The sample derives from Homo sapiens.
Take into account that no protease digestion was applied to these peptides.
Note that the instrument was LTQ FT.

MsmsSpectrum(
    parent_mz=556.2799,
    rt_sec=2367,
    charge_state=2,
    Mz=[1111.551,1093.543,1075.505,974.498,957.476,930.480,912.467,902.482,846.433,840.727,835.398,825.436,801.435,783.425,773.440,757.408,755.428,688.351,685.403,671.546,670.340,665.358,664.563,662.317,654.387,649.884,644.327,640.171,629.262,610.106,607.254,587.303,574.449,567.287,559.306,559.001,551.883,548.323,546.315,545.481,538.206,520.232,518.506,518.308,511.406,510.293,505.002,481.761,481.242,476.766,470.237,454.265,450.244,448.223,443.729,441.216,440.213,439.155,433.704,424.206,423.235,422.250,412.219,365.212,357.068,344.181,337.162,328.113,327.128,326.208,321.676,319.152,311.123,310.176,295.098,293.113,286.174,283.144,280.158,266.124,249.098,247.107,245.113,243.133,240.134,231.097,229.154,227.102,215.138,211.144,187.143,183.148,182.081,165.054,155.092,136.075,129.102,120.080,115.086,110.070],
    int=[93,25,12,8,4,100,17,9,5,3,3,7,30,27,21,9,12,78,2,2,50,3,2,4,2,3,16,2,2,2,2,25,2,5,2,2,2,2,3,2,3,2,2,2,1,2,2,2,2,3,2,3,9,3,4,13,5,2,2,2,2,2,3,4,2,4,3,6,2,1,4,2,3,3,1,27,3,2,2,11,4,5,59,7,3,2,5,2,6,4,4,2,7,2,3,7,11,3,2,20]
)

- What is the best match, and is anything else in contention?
  * HQAIHTIEY: confident

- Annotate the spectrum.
  110.070: imm. H; 136.075: imm. Y; 182.081: y1; 187.143: internal TI-CO; 215.138: internal TI; 243.133: internal IE; 249.098: b2-NH3; 266.124: b2; 293.113: y2-H2O; 311.123: y2; 319.152: b3-H2O; 337.162: b3; 344.181: internal TIE; 422.250: a4; 423.235: internal AIHT; 424.206: y3; 450.244: b4; 481.242: internal HTIE; 559.306: a5; 587.303: b5; 662.317: y5; 670.340: b6-H2O; 688.351: b6; 773.440: a7; 783.425: b7-H2O; 801.435: b7; 846.433: y7; 902.482: a8; 912.467: b8-H2O; 930.480: b8; 974.498: y8; 1111.551: prec

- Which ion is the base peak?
  At m/z 930.480 the ion is b8, which denotes the first 8 residues (HQAIHTIE), charge 1+.

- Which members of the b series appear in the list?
  b2, b3, b4, b5, b6, b7 and b8.

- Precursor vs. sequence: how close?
  Error in ppm: -0.5 (calculated m/z 556.2802).

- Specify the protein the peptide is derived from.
  V-type proton ATPase 116 kDa subunit a 1 (ATP6V0A1, Q93050), residues 719 to 727 (other genes whose proteins hold it: 1).